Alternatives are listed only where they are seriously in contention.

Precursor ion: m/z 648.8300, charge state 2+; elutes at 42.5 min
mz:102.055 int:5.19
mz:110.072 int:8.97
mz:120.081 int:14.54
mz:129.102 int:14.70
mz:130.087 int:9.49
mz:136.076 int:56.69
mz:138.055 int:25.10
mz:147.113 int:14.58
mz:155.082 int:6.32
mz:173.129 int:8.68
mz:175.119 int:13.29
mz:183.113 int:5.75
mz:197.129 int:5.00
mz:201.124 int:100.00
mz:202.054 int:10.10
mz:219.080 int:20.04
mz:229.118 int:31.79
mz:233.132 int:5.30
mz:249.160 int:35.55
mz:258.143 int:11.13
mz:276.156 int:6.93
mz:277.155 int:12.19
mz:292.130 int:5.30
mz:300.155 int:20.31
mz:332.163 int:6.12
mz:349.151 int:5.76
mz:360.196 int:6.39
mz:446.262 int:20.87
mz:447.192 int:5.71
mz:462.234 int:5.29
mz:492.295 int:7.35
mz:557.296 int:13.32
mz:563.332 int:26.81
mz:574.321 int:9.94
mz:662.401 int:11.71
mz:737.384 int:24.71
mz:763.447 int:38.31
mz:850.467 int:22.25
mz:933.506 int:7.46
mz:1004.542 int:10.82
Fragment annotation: 147.113 = y1 +K; 276.156 = y2 +E; 446.262 = y4 +GL; 574.321 = y5 +Q; 737.384 = y6 +Y; 850.467 = y7 +L; 229.118 = b2 +DI; 300.155 = b3 +A; 447.192 = b4 +M[Oxidation]; 129.102 = y1-H2O; 130.087 = y1-NH3; 258.143 = y2-H2O; 557.296 = y5-NH3; 933.506 = y8-CH4SO; 1004.542 = y9-CH4SO; 201.124 = a2; 219.080 = int. AM[Oxidation]; 249.160 = int. LY-CO; 277.155 = int. LY; 292.130 = int. YQ; 332.163 = int. IAM[Oxidation]; 349.151 = int. YQG; 462.234 = int. LYQG; 102.055 = imm. E; 136.076 = imm. Y
Leading candidate: DIAM[Oxidation]LYQGLEK [firm]
Modifications: oxidation on M4; Calculated mass: 1295.6431 Da; Matched intensity: 71%; Organism: Homo sapiens

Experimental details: Material from Homo sapiens was analysed. Recorded for this sample: material: ejaculated spermatozoa. The proteins were cleaved with trypsin. Fragmentation method: HCD.